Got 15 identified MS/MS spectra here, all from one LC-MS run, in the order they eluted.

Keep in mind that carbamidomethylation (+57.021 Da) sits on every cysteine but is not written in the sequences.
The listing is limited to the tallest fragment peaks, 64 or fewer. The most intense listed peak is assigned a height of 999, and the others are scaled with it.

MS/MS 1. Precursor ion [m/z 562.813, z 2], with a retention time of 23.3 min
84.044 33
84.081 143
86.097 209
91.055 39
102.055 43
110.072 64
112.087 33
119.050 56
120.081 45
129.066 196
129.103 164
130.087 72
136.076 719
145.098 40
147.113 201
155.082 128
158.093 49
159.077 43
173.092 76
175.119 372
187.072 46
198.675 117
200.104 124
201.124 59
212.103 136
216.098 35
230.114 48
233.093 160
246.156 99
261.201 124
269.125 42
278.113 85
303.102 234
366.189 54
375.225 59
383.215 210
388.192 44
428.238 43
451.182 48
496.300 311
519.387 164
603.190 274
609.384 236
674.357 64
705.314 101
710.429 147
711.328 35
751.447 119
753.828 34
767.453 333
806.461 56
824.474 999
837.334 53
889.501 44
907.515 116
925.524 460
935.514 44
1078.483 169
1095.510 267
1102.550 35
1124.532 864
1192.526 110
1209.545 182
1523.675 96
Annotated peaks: 175.119 -> y1 +R; 246.156 -> y2 +A; 383.215 -> y3 +H; 496.300 -> y4 +L; 609.384 -> y5 +I; 710.429 -> y6 +T; 767.453 -> y7 +G; 824.474 -> y8 +G; 925.524 -> y9 +T; 129.066 -> b2 +AG; 200.104 -> b3 +A; 158.093 -> y1-NH3; 366.189 -> y3-NH3; 375.225 -> y7-H2O^2; 806.461 -> y8-H2O; 907.515 -> y9-H2O; 145.098 -> internal AT-CO; 155.082 -> internal AT-H2O; 159.077 -> internal TG; 173.092 -> internal AT; 212.103 -> internal GAT-H2O; 216.098 -> internal TGG; 230.114 -> internal GAT; 86.097 -> imm(L/I); 110.072 -> imm(H); 112.087 -> imm(R-NH3)
Candidates:
- AGATGGTILHAR: 99%
Calculated monoisotopic mass: 1123.6098 Da | Residues the ladder does not order: A1-G2

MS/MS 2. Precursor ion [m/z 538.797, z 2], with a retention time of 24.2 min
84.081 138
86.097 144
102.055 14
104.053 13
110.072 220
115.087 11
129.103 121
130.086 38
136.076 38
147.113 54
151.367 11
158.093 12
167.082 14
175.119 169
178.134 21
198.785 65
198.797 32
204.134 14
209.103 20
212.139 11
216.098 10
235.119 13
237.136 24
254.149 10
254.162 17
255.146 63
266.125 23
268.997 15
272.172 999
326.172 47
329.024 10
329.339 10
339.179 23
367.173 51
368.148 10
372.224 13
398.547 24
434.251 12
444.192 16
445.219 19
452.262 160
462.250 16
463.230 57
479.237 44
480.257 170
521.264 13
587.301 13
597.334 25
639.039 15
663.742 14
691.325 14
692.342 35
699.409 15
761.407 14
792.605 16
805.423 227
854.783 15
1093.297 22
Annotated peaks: 175.119 -> y1 +R; 272.172 -> y2 +P; 597.334 -> y5 +PLD; 480.257 -> b5; 805.423 -> b8 +PLD; 158.093 -> y1-NH3; 254.162 -> y2-H2O; 255.146 -> y2-NH3; 254.149 -> b3-H2O; 462.250 -> b5-H2O; 452.262 -> a5; 209.103 -> internal AH; 235.119 -> internal HP; 266.125 -> internal GAH; 326.172 -> internal PLD; 367.173 -> internal TGAH; 463.230 -> internal HPLD; 86.097 -> imm(L/I); 110.072 -> imm(H)
Candidates:
- ITGAHPLDPR: 90%
Calculated monoisotopic mass: 1075.5774 Da | Residues the ladder does not order: I1-H5, P6-D8

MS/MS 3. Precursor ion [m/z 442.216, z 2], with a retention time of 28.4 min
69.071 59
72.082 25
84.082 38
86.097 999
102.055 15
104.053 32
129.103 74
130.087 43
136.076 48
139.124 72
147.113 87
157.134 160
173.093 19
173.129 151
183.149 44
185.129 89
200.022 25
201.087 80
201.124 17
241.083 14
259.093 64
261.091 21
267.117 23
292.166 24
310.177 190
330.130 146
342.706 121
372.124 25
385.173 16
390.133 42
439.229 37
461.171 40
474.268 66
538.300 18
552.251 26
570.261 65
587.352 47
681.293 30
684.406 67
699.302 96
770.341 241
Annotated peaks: 147.113 -> y1 +K; 310.177 -> y2 +Y; 570.261 -> y4 +EM; 699.302 -> y5 +E; 770.341 -> y6 +A; 185.129 -> b2 +IA; 129.103 -> y1-H2O; 130.087 -> y1-NH3; 292.166 -> y2-H2O; 552.251 -> y4-H2O; 681.293 -> y5-H2O; 157.134 -> a2; 173.093 -> internal AE-CO; 201.087 -> internal AE; 241.083 -> internal EE-H2O; 259.093 -> internal EE; 261.091 -> internal EM; 330.130 -> internal AEE; 372.124 -> internal EEM-H2O; 390.133 -> internal EEM; 461.171 -> internal AEEM; 84.082 -> imm(K-NH3); 86.097 -> imm(L/I); 102.055 -> imm(E); 104.053 -> imm(M); 136.076 -> imm(Y)
Candidates:
- IAEEMYK: 99%
Calculated monoisotopic mass: 882.4157 Da | Residues the ladder does not order: E4-M5

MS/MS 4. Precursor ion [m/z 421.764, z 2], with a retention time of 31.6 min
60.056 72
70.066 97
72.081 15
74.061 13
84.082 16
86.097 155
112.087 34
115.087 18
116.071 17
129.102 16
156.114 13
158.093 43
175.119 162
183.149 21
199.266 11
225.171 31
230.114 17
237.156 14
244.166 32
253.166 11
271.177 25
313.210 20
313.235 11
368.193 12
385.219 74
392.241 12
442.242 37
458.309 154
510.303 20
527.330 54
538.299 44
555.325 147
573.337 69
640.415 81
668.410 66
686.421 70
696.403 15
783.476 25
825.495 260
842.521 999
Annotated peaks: 175.119 -> y1 +R; 458.309 -> y4 +GLL; 573.337 -> y5 +D; 686.421 -> y6 +I; 385.219 -> b3 +RID; 442.242 -> b4 +G; 555.325 -> b5 +L; 668.410 -> b6 +L; 158.093 -> y1-NH3; 271.177 -> y2-NH3; 253.166 -> b2-NH3; 368.193 -> b3-NH3; 538.299 -> b5-NH3; 527.330 -> a5; 640.415 -> a6; 842.521 -> precursor; 86.097 -> imm(L/I); 112.087 -> imm(R-NH3)
Candidates:
- RIDGLLR: 99%
Calculated monoisotopic mass: 841.5134 Da | Residues the ladder does not order: none

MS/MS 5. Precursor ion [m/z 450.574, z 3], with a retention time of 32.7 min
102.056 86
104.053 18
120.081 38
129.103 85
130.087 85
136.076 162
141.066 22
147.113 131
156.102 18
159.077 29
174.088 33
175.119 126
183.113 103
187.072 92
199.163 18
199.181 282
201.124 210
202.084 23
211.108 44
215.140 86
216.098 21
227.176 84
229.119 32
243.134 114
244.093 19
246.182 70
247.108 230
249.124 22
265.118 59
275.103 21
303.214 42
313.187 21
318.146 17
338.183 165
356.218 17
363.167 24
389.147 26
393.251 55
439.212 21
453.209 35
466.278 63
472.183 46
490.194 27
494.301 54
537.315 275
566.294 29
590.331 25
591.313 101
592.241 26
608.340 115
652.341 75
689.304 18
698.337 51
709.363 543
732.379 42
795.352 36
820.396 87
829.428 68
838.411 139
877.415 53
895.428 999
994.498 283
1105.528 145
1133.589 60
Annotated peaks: 175.119 -> y1 +R; 303.214 -> y2 +K; 466.278 -> y3 +Y; 537.315 -> y4 +A; 652.341 -> y5 +D; 709.363 -> y6 +G; 838.411 -> y7 +E; 895.428 -> y8 +G; 994.498 -> y9 +V; 227.176 -> b2 +IL; 356.218 -> b3 +E; 820.396 -> y7-H2O; 877.415 -> y8-H2O; 439.212 -> y8-H2O^2; 1105.528 -> y10-H2O; 494.301 -> b5-H2O; 199.181 -> a2; 159.077 -> internal GE-CO; 187.072 -> internal GE; 201.124 -> internal EV-CO; 211.108 -> internal EV-H2O; 215.140 -> internal LE-CO; 229.119 -> internal EV; 243.134 -> internal LE; 244.093 -> internal GEG; 102.056 -> imm(E); 136.076 -> imm(Y)
Candidates:
- ILEVGEGDAYKR: 99%
Calculated monoisotopic mass: 1348.6987 Da | Residues the ladder does not order: none

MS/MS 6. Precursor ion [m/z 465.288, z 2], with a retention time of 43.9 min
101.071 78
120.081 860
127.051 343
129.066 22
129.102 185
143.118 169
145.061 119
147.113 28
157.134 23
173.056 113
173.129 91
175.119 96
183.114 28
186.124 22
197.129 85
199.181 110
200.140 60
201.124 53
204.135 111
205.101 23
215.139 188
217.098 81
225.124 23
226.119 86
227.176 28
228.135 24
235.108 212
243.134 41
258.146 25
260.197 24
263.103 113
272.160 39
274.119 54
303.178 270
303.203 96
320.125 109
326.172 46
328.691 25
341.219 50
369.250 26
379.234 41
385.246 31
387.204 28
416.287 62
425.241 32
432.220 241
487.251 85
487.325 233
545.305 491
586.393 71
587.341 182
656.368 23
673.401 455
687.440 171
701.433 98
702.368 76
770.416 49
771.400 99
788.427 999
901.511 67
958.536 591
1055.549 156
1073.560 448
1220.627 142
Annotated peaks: 147.113 -> y1 +K; 204.135 -> y2 +G; 303.203 -> y3 +V; 416.287 -> y4 +L; 487.325 -> y5 +A; 586.393 -> y6 +V; 687.440 -> y7 +T; 243.134 -> b2 +EI; 129.102 -> y1-H2O; 186.124 -> y2-H2O; 225.124 -> b2-H2O; 326.172 -> b3-H2O; 425.241 -> b4-H2O; 215.139 -> a2
Candidates:
- EITVALVGK: 90%
Calculated monoisotopic mass: 928.5593 Da | Residues the ladder does not order: E1-I2
Another precursor seems to contribute: GDFDGIDKLEQR (3+), giving 173.056 -> b2; 175.119 -> y1; 303.178 -> y2; 320.125 -> b3; 432.220 -> y3; 545.305 -> y4; 673.401 -> y5; 788.427 -> y6; 901.511 -> y7; 958.536 -> y8; 1073.560 -> y9; 1220.627 -> y10

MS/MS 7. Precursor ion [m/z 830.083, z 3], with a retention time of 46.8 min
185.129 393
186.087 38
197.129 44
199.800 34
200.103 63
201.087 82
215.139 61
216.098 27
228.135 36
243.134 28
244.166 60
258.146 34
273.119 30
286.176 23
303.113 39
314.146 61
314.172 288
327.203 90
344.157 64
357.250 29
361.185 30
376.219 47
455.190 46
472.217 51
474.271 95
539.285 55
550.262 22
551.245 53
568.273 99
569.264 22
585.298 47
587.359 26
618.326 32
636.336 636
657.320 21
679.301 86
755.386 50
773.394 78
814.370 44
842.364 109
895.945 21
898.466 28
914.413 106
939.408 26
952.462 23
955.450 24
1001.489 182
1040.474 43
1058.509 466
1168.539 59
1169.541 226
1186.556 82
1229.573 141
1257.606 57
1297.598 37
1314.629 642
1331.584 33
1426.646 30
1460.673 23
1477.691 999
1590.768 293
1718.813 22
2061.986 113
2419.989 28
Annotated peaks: 376.219 -> y3 +TQK; 539.285 -> y4 +Y; 636.336 -> y5 +P; 773.394 -> y6 +H; 1001.489 -> y8 +PM; 1058.509 -> y9 +G; 1257.606 -> y11 +AQ; 1314.629 -> y12 +G; 1477.691 -> y13 +Y; 1590.768 -> y14 +I; 952.462 -> y17^2 +NAQ; 2061.986 -> y19 +GT; 185.129 -> b2 +IA; 314.172 -> b3 +E; 898.466 -> b9; 258.146 -> y2-NH3; 618.326 -> y5-H2O; 755.386 -> y6-H2O; 1169.541 -> y10-NH3; 1297.598 -> y12-NH3; 1460.673 -> y13-NH3; 286.176 -> a3; 186.087 -> internal NA; 200.103 -> internal AQ; 201.087 -> internal AE; 215.139 -> internal EL-CO; 216.098 -> internal TN; 243.134 -> internal EL; 273.119 -> internal GTN; 314.146 -> internal NAQ; 344.157 -> internal GTNA
Candidates:
- IAELGTNAQIYGAQGPMHPYTQK: 99%
Calculated monoisotopic mass: 2487.2216 Da | Residues the ladder does not order: I1-A2, G5-T6, N7-Q9, A13-Q14, P16-M17, T21-K23

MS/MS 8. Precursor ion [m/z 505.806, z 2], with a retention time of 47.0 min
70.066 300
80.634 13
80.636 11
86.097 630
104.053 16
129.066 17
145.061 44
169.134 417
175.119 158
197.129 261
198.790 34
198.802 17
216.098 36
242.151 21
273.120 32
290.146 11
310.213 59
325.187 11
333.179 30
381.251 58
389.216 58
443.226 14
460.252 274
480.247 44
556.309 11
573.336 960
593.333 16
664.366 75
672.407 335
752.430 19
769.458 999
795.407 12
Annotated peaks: 175.119 -> y1 +R; 290.146 -> y2 +D; 389.216 -> y3 +V; 460.252 -> y4 +A; 573.336 -> y5 +I; 672.407 -> y6 +V; 769.458 -> y7 +P; 129.066 -> b2 +AG; 242.151 -> b3 +I; 273.120 -> y2-NH3; 443.226 -> y4-NH3; 556.309 -> y5-NH3; 752.430 -> y7-NH3; 169.134 -> internal PV-CO; 197.129 -> internal PV; 310.213 -> internal IPV; 381.251 -> internal PVIA; 70.066 -> imm(P); 86.097 -> imm(L/I)
Candidates:
- AGIPVIAVDR: 99%
Calculated monoisotopic mass: 1009.5920 Da | Residues the ladder does not order: A1-G2

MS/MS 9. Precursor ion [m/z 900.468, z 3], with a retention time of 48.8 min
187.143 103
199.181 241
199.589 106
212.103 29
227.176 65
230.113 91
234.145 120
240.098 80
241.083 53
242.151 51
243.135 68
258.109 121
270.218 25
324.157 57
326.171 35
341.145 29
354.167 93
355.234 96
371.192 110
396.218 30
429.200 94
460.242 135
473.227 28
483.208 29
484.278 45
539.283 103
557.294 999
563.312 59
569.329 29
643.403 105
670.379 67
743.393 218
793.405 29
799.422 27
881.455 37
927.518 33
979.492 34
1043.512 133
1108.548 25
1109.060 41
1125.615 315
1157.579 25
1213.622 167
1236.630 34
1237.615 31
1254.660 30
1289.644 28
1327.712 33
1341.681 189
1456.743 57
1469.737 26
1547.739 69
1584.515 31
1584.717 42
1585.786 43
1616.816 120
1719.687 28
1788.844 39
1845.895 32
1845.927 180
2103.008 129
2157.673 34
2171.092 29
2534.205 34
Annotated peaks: 234.145 -> y2 +SK; 460.242 -> y4 +PE; 557.294 -> y5 +P; 670.379 -> y6 +L; 799.422 -> y7 +E; 927.518 -> y8 +K; 1125.615 -> y10 +PT; 563.312 -> y10^2; 1254.660 -> y11 +E; 1341.681 -> y12 +S; 1469.737 -> y13 +Q; 1616.816 -> y14 +F; 1845.927 -> y16 +TQ; 2103.008 -> y18 +EQ; 227.176 -> b2 +LI; 355.234 -> b3 +Q; 484.278 -> b4 +E; 539.283 -> y5-H2O; 1043.512 -> y18-NH3^2; 1213.622 -> b10-NH3; 199.181 -> a2; 212.103 -> internal QT-H2O; 230.113 -> internal QT; 240.098 -> internal QE-H2O; 242.151 -> internal IQ; 243.135 -> internal EL; 258.109 -> internal QE; 324.157 -> internal PPE; 371.192 -> internal IQE; 569.329 -> internal PTKEL
Candidates:
- LIQELEQTQFQSEPTKELPPESK: 99%
Calculated monoisotopic mass: 2698.3701 Da | Residues the ladder does not order: E6-Q7, T8-Q9, P14-T15, P20-E21, S22-K23

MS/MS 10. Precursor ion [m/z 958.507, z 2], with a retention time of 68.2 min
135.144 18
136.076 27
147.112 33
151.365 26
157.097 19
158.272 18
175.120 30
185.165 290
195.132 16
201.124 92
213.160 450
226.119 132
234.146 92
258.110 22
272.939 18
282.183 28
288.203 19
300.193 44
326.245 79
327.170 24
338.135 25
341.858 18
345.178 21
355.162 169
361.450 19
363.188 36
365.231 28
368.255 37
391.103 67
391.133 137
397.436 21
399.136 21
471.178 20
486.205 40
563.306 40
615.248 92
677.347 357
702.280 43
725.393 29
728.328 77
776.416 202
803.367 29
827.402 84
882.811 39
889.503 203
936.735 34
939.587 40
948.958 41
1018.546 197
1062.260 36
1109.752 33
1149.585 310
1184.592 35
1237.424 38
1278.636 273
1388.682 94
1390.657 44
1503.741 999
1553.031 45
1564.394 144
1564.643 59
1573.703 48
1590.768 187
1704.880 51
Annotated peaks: 147.112 -> y1 +K; 234.146 -> y2 +S; 363.188 -> y3 +E; 563.306 -> y5 +SI; 677.347 -> y6 +N; 776.416 -> y7 +V; 889.503 -> y8 +L; 1018.546 -> y9 +E; 1149.585 -> y10 +M; 1278.636 -> y11 +E; 1503.741 -> y13 +PQ; 1590.768 -> y14 +S; 213.160 -> b2 +IV; 326.245 -> b3 +L; 345.178 -> y3-H2O; 1388.682 -> y12-H2O; 185.165 -> a2; 201.124 -> internal LS; 226.119 -> internal PQ; 258.110 -> internal QE; 282.183 -> internal VLS-H2O; 300.193 -> internal VLS; 355.162 -> internal PQE; 486.205 -> internal PQEM; 615.248 -> internal PQEME; 728.328 -> internal PQEMEL
Candidates:
- IVLSPQEMELVNSIESK: 99%
Calculated monoisotopic mass: 1914.9972 Da | Residues the ladder does not order: I1-V2, P5-Q6, S13-I14

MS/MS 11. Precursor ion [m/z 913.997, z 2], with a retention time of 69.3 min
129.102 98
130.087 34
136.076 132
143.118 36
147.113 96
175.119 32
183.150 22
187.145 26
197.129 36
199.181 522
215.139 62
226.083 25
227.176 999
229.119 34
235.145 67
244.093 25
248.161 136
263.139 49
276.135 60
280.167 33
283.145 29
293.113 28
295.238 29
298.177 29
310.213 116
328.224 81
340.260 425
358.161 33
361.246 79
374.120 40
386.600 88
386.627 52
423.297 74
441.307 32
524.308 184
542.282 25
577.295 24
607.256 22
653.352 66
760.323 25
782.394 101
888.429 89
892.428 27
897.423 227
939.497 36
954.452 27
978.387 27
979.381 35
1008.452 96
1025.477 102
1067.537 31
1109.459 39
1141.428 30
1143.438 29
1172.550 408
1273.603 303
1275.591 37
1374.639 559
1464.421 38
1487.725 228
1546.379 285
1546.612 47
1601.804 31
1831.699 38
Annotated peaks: 147.113 -> y1 +K; 248.161 -> y2 +T; 361.246 -> y3 +I; 524.308 -> y4 +Y; 653.352 -> y5 +E; 782.394 -> y6 +E; 897.423 -> y7 +D; 1025.477 -> y8 +Q; 1172.550 -> y9 +F; 1273.603 -> y10 +T; 1374.639 -> y11 +T; 1487.725 -> y12 +L; 227.176 -> b2 +IL; 340.260 -> b3 +L; 129.102 -> y1-H2O; 130.087 -> y1-NH3; 1008.452 -> y8-NH3; 199.181 -> a2; 187.145 -> internal LT-CO; 197.129 -> internal LT-H2O; 215.139 -> internal LT; 244.093 -> internal QD; 276.135 -> internal FQ; 293.113 -> internal EY; 310.213 -> internal LLT-H2O; 328.224 -> internal LLT; 374.120 -> internal DEE; 441.307 -> internal LLLT; 136.076 -> imm(Y)
Candidates:
- ILLLTTFQDEEYITK: 99%
Calculated monoisotopic mass: 1825.9713 Da | Residues the ladder does not order: none

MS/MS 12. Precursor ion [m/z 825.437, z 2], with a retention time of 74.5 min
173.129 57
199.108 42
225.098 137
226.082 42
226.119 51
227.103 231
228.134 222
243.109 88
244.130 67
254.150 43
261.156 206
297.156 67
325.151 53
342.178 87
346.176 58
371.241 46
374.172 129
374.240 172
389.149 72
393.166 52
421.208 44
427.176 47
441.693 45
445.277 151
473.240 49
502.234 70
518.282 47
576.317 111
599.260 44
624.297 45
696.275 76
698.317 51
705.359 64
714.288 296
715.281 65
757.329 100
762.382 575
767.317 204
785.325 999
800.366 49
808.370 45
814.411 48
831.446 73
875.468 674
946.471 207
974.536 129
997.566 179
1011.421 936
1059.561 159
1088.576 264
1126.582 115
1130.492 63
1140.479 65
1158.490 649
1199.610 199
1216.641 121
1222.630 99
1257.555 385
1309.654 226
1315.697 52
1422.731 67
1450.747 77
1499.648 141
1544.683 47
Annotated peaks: 518.282 -> y4; 831.446 -> y7 +ALE; 946.471 -> y8 +D; 1059.561 -> y9 +I; 1222.630 -> y10 +Y; 1309.654 -> y11 +S; 1422.731 -> y12 +L; 228.134 -> b2 +LN
Candidates:
- LNLSYIDALEELEK: 90%
Calculated monoisotopic mass: 1648.8560 Da | Residues the ladder does not order: L1-N2, A8-E10, E11-K14
Another precursor seems to contribute: HSAMTADAPEFVQNVLGEMALNK (3+), giving 225.098 -> b2; 261.156 -> y2; 374.240 -> y3; 427.176 -> b4; 445.277 -> y4; 576.317 -> y5; 599.260 -> b6; 705.359 -> y6; 714.288 -> b7; 762.382 -> y7; 785.325 -> b8; 875.468 -> y8; 974.536 -> y9; 1011.421 -> b10; 1088.576 -> y10; 1158.490 -> b11; 1216.641 -> y11; 1257.555 -> b12; 1315.697 -> y12

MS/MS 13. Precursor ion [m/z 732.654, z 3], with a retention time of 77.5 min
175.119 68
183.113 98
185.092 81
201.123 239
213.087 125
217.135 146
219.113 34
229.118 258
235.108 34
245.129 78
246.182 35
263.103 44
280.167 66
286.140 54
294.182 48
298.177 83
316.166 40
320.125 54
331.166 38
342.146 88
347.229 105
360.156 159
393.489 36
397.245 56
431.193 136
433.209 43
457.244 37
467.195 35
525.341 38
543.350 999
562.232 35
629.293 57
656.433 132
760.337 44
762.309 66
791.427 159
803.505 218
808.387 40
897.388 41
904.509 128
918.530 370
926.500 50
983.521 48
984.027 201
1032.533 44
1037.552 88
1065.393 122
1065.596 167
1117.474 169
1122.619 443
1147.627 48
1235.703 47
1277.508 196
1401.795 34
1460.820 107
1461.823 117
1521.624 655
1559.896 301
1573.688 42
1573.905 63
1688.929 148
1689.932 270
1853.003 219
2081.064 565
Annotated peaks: 294.182 -> y2 +FK; 457.244 -> y3 +Y; 629.293 -> y5 +GD; 760.337 -> y6 +M; 897.388 -> y7 +H; 1117.474 -> y9 +GY; 1277.508 -> y10 +C; 1521.624 -> y12 +PF; 213.087 -> b2 +DP; 360.156 -> b3 +F; 431.193 -> b4 +A; 562.232 -> b5 +M; 342.146 -> b3-H2O; 185.092 -> a2; 316.166 -> internal PFA
Candidates:
- DPFAMLPFCGYHMGDYFK: 99%
Calculated monoisotopic mass: 2194.9315 Da | Residues the ladder does not order: D1-P2, P7-F8, G10-Y11, G14-D15, F17-K18
Another precursor seems to contribute: LDLGFDFIPVTVK (2+), giving 229.118 -> b2; 246.182 -> y2; 347.229 -> y3; 543.350 -> y5; 656.433 -> y6; 803.505 -> y7; 808.387 -> b7; 918.530 -> y8; 1065.596 -> y9; 1122.619 -> y10; 1235.703 -> y11

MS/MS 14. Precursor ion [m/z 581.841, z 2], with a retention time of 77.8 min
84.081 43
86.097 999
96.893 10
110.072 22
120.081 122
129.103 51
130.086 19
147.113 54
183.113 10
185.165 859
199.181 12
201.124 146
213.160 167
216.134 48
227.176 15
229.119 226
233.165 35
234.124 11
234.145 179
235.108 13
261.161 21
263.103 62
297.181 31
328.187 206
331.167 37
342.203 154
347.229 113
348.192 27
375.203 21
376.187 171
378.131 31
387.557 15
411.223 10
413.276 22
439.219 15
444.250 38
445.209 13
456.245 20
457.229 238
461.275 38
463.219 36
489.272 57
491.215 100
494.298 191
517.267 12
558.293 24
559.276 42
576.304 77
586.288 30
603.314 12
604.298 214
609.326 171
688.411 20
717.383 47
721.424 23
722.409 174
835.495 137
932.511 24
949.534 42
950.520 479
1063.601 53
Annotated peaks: 147.113 -> y1 +K; 494.298 -> y4 +AYI; 835.495 -> y7 +EVI; 950.520 -> y8 +D; 213.160 -> b2 +IV; 328.187 -> b3 +D; 457.229 -> b4 +E; 129.103 -> y1-H2O; 130.086 -> y1-NH3; 932.511 -> y8-H2O; 439.219 -> b4-H2O; 722.409 -> b7-H2O; 185.165 -> a2; 201.124 -> internal EV-CO; 229.119 -> internal EV; 235.108 -> internal AY; 342.203 -> internal EVI; 348.192 -> internal IAY; 461.275 -> internal IAYI; 84.081 -> imm(K-NH3); 86.097 -> imm(L/I)
Candidates:
- IVDEVIAYIK: 98%
Calculated monoisotopic mass: 1161.6645 Da | Residues the ladder does not order: I1-V2, V5-I6, A7-I9

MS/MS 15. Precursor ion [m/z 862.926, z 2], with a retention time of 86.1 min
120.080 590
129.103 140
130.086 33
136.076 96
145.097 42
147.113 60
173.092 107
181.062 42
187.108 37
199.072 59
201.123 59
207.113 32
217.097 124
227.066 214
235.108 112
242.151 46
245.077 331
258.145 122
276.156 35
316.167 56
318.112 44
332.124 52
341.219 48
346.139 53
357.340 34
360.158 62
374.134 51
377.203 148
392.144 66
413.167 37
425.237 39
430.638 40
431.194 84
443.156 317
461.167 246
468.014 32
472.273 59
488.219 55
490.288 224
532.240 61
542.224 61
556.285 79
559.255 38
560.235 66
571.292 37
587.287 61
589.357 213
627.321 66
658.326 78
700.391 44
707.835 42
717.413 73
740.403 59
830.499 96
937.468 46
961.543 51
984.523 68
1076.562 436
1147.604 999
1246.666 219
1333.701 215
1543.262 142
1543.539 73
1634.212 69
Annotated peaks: 147.113 -> y1 +K; 276.156 -> y2 +E; 377.203 -> y3 +T; 490.288 -> y4 +L; 589.357 -> y5 +V; 717.413 -> y6 +Q; 830.499 -> y7 +L; 961.543 -> y8 +M; 1076.562 -> y9 +D; 1147.604 -> y10 +A; 1246.666 -> y11 +V; 1333.701 -> y12 +S; 245.077 -> b2 +ED; 392.144 -> b3 +F; 129.103 -> y1-H2O; 130.086 -> y1-NH3; 258.145 -> y2-H2O; 472.273 -> y4-H2O; 700.391 -> y6-NH3; 227.066 -> b2-H2O; 374.134 -> b3-H2O; 461.167 -> b4-H2O; 560.235 -> b5-H2O; 187.108 -> internal SV; 207.113 -> internal FS-CO; 217.097 -> internal FS-H2O; 235.108 -> internal FS; 242.151 -> internal LQ; 318.112 -> internal ADM; 341.219 -> internal LQV; 360.158 -> internal DML; 431.194 -> internal ADML; 488.219 -> internal DMLQ; 120.080 -> imm(F)
Candidates:
- EDFSVADMLQVLTEK: 99%
Calculated monoisotopic mass: 1723.8339 Da | Residues the ladder does not order: E1-D2

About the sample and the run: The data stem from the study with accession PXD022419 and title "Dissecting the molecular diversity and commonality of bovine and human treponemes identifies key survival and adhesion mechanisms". Conditions of this sample: organism: Treponema phagedenis; material: cell pellet. The protease used was trypsin. Instrument: Q Exactive.